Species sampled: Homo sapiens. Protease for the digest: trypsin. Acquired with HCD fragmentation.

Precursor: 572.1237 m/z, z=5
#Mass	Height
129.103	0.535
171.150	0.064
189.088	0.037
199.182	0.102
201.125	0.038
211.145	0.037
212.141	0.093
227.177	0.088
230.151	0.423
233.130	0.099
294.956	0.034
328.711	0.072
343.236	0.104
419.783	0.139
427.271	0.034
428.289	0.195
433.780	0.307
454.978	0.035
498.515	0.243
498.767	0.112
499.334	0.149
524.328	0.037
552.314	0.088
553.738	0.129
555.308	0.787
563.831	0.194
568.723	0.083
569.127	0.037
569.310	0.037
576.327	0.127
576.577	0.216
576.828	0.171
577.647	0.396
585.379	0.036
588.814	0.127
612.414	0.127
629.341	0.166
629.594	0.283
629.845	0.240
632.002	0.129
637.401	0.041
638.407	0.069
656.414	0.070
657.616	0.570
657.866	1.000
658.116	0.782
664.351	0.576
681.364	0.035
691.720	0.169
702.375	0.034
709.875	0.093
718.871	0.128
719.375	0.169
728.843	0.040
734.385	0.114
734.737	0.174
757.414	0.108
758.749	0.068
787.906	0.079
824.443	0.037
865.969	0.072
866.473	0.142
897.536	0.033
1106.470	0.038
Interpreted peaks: 555.31 y4; 681.36 y12^2+; 709.88 y13^2+; 865.97 y16^2+; 577.65 y16^3+; 632.00 y17^3+; 664.35 y18^3+; 230.15 b2; 343.24 b3; 585.38 b6; 656.41 b7; 328.71 b7^2+; 433.78 b9^2+; 212.14 b2-H2O; 638.41 b7-H2O; 568.72 precursor-NH3^5+; 866.47 y16^2+ iso1
Best match: TKLGGKAPLPYPSKGPGNIPRGDPPWR
P(correct): 90%
Theoretical neutral mass: 2855.5559 Da
Bonds covered: 10 of 26
Protein match: Break repair meiotic recombinase recruitment factor 1 (BRME1, Q0VDD7)
Protein's organism: Homo sapiens
Neutral mass: 2855.582 Da